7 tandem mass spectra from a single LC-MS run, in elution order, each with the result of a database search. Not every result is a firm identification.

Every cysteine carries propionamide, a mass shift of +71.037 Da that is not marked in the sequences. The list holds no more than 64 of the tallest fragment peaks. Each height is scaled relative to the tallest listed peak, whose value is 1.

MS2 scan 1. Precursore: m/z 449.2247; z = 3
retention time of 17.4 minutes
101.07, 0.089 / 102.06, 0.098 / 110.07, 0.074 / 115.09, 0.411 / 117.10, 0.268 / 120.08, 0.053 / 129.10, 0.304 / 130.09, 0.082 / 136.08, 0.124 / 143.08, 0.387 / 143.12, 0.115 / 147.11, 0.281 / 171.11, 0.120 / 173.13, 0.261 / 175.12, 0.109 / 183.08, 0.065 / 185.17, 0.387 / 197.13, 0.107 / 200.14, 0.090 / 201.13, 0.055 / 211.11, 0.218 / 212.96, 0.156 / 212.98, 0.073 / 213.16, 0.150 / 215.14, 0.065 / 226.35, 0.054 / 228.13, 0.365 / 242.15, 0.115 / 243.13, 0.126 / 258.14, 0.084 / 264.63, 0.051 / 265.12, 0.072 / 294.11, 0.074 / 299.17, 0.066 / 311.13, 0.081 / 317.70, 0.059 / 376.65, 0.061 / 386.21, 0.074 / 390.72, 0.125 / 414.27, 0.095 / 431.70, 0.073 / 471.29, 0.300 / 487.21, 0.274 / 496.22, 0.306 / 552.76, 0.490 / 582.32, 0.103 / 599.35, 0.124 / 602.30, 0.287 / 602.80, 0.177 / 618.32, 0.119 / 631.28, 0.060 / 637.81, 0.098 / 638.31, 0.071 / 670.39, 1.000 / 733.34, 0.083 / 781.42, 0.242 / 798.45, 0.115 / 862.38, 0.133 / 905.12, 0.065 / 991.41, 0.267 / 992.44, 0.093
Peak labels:
147.11  y1 +K
618.32  y5
733.34  y6 +N[+0.9840]
862.38  y7 +E
431.70  y7++
991.41  y8 +E
496.22  y8++
552.76  y9++ +I
602.30  y10++ +V
637.81  y11++ +A
143.08  b2 +AA
242.15  b3 +V
129.10  y1-H2O
130.09  y1-NH3
258.14  y2-H2O
487.21  y8-H2O++
115.09  a2
102.06  Imm-E
Sequence: AAVIEEN[+0.9840]GREEK (confidence 98%)
Modified residues: deamidation on N7
Calculated mass: 1344.6521 Da
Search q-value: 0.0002

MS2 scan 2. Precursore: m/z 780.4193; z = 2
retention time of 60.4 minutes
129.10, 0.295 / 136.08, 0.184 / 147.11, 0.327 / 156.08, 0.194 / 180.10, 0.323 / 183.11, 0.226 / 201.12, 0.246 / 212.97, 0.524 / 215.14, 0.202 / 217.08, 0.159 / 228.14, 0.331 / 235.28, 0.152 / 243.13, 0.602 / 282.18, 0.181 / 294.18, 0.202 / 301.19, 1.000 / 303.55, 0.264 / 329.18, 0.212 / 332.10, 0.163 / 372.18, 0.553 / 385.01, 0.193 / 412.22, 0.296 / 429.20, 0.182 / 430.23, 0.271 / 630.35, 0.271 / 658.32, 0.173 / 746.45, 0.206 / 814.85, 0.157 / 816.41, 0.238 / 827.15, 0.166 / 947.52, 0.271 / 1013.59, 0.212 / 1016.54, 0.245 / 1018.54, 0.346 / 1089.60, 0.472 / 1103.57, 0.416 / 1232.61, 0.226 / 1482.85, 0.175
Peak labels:
147.11  y1 +K
294.18  y2 +F
746.45  y6
947.52  y8 +SN
1018.54  y9 +A
1089.60  y10 +A
243.13  b2 +IE
372.18  b3 +E
129.10  y1-H2O
215.14  a2
329.18  internal VAAS
429.20  internal EEVA
Sequence: IEEVAASNPELIFK (confidence 99%)
Modified residues: none
Calculated mass: 1558.8243 Da
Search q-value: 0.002
Specificity: one end was not made by the enzyme

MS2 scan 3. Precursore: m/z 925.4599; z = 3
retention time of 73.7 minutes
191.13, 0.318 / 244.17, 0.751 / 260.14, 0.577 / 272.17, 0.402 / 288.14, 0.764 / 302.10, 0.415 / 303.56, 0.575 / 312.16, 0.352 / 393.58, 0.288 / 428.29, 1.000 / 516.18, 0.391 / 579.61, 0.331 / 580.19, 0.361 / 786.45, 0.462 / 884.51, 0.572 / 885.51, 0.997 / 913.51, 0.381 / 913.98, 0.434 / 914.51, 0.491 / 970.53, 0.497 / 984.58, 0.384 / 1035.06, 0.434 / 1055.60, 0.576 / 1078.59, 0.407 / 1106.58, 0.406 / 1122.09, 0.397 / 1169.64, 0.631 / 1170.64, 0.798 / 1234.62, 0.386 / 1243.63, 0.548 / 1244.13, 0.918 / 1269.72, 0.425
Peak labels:
244.17  y2 +PK
913.98  y16++
970.53  y17++ +L
1035.06  y18++ +E
1122.09  y20++ +SS
1244.13  y22++ +ED
288.14  b2 +IC
260.14  a2
Sequence: ICEDSSELLDSDALN[+0.9840]RPLNIM[+15.9949]IPK (confidence 40%); else ICEDSSELLDSDALNRPLN[+0.9840]IM[+15.9949]IPK (confidence 40%); else none of these (confidence 20%)

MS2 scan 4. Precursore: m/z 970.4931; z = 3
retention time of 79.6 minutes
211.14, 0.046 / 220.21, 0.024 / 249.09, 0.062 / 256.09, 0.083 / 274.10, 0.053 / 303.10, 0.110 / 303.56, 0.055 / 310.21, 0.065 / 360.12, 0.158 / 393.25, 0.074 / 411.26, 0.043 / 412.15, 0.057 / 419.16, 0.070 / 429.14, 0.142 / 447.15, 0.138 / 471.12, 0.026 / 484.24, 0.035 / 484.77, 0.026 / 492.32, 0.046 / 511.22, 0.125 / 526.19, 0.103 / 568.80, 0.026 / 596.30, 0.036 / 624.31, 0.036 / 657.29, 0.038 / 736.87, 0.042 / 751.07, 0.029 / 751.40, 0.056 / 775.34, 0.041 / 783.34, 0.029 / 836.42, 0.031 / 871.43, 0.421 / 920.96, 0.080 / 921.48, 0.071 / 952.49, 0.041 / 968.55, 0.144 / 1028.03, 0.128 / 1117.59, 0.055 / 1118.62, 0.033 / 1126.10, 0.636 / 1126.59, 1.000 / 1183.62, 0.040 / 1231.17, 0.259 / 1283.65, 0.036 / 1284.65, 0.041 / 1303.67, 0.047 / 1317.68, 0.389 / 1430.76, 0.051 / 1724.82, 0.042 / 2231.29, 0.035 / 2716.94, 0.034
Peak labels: no assignments
Sequence: no confident match

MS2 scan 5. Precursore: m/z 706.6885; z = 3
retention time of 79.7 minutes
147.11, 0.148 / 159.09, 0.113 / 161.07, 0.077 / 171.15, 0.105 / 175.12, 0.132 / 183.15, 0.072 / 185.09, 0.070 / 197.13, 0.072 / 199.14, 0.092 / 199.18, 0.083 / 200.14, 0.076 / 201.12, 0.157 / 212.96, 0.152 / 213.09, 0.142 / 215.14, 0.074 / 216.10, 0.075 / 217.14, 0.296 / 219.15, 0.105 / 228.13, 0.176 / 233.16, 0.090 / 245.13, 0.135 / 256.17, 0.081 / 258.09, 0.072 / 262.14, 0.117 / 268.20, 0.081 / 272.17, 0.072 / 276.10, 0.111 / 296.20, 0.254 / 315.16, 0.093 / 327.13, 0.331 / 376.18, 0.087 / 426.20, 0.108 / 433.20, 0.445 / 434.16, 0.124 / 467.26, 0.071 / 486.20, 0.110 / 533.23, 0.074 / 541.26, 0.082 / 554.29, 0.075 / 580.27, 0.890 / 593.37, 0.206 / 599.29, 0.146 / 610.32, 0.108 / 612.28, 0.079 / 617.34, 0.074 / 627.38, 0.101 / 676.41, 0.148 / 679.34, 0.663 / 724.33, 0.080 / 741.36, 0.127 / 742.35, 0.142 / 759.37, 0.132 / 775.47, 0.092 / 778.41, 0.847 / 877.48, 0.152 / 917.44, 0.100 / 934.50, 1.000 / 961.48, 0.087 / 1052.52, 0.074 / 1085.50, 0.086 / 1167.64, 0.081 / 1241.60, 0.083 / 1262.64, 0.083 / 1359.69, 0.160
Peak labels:
147.11  y1 +K
262.14  y2 +D
376.18  y3 +N
433.20  y4 +G
580.27  y5 +F
679.34  y6 +V
778.41  y7 +V
877.48  y8 +V
934.50  y9 +G
1262.64  y12 +DNV
1359.69  y13 +P
276.10  b3 +GMS
759.37  b7
1085.50  b10 +PDN
1241.60  b12 +VG
258.09  b3-H2O
486.20  b5-NH3
599.29  b6-NH3
741.36  b7-H2O
742.35  b7-NH3
161.07  a2
171.15  internal VV-CO
199.14  internal VV
200.14  internal LN-CO
201.12  internal SL
213.09  internal PD
228.13  internal LN
256.17  internal VGV
315.16  internal SLN
327.13  internal PDN
426.20  internal PDNV
Sequence: GMSLNLE[+14.0157]PDNVGVVVFGNDK (confidence 90%)
Modified residues: methylation on E7
Calculated mass: 2117.0463 Da
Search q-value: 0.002

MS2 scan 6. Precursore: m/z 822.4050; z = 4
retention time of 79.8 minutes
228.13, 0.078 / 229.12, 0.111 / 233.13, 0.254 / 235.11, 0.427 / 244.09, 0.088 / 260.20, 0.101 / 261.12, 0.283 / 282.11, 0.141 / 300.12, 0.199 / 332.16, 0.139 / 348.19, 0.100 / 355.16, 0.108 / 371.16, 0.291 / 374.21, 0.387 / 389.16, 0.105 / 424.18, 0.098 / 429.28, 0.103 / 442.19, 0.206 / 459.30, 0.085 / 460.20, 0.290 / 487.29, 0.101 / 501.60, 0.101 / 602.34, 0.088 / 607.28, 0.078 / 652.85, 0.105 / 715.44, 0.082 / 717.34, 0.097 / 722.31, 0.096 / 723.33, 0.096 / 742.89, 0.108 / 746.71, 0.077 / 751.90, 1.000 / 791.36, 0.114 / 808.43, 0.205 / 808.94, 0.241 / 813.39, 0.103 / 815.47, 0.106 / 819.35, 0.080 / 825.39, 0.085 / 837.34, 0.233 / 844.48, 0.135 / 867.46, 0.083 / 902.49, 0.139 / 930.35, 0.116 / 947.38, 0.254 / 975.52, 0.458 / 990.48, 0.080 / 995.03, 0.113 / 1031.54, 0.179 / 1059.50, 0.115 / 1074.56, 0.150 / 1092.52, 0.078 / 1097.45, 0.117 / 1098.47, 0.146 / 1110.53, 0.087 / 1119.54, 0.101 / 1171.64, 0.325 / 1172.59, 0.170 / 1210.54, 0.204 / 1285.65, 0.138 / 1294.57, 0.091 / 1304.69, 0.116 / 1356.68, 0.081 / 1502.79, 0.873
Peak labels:
815.47  y7
902.49  y8 +S
1031.54  y9 +E
1304.69  y12 +SSV
652.85  y12++
1502.79  y14 +PT
751.90  y14++
501.60  y14+++
808.43  y15++ +I
995.03  y18++ +PYL
389.16  b4
460.20  b5 +A
791.36  b8 +PYA
742.89  y14-H2O++
300.12  b3-H2O
371.16  b4-H2O
442.19  b5-H2O
332.16  internal APY
348.19  internal SFL
374.21  internal PYL
487.29  internal PYLI
607.28  internal PYAFQ
722.31  internal PYAFQD
808.94  y15++ isotope
Sequence: DTTAAPYAFQDDPYLIPTSSVESHSFLLAK isolated at M+2 (confidence 85%); else none of these (confidence 15%)
Modified residues: none
Calculated mass: 3283.5925 Da
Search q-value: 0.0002

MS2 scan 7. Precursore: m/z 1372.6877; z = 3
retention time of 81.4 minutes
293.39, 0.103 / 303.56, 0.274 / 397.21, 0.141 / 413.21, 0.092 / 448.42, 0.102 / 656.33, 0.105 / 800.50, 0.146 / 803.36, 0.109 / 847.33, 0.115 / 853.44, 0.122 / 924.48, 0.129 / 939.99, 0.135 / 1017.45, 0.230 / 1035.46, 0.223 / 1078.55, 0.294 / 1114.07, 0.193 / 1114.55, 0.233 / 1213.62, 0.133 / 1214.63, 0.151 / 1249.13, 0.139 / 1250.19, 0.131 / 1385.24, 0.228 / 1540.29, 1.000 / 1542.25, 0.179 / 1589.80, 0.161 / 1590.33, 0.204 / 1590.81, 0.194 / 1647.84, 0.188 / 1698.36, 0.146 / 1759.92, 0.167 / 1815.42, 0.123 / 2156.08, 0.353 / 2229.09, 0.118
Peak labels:
800.50  y7
1589.80  y14
1759.92  y16 +GL
2156.08  y20
1078.55  y20++
1114.07  y21++ +A
1213.62  y23++ +AQ
1249.13  y24++ +A
1540.29  y30++
1035.46  b10
656.33  b7-CH4SO
803.36  b8-H2O
1017.45  b10-H2O
397.21  internal PAVE
1590.81  y14 isotope
Sequence: GLLSDSM[+15.9949]TDVPVDTAVAAQAPAVEGLTETEAEELRAELAK isolated at M+2 (confidence 60%); else none of these (confidence 40%)

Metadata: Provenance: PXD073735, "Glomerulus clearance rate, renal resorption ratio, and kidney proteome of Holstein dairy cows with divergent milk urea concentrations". This one is from Bos taurus. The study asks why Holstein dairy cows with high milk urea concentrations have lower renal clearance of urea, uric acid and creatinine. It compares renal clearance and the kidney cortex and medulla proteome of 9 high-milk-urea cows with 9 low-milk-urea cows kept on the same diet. Enzyme: trypsin. Spectra were acquired on Q Exactive HF.